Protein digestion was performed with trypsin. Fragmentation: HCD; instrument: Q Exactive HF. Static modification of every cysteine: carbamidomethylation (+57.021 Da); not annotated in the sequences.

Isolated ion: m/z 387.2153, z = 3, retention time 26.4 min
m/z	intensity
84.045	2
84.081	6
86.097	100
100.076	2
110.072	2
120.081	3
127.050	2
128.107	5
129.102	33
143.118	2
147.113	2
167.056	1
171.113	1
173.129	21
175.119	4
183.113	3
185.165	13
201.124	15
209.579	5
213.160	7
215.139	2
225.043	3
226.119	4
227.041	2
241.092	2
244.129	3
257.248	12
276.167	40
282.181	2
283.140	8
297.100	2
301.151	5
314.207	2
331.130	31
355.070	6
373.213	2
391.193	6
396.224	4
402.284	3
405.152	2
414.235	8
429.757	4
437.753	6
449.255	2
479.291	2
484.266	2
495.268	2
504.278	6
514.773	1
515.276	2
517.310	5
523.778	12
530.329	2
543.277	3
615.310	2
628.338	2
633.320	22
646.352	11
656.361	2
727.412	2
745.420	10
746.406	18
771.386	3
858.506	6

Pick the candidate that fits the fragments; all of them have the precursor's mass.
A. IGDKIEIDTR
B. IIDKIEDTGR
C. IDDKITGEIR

IGDKIEIDTR, listed as A. Matches (b and y ions) = 12 for A, 3 for B and 2 for C.

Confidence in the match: high
What each peak is: 84.045 (imm E-H2O), 84.081 (imm K-NH3), 86.097 (imm L/I), 143.118 (a2), 171.113 (b2), 175.119 (y1), 244.129 (y4-NH3^2), 276.167 (y2), 301.151 (GDK internal), 391.193 (y3), 396.224 (b4-H2O), 414.235 (b4), 437.753 (y7^2), 495.268 (y8^2), 504.278 (y4), 514.773 (y9-H2O^2), 515.276 (y9-H2O^2+i), 523.778 (y9^2), 615.310 (y5-H2O), 633.320 (y5), 656.361 (b6), 746.406 (y6)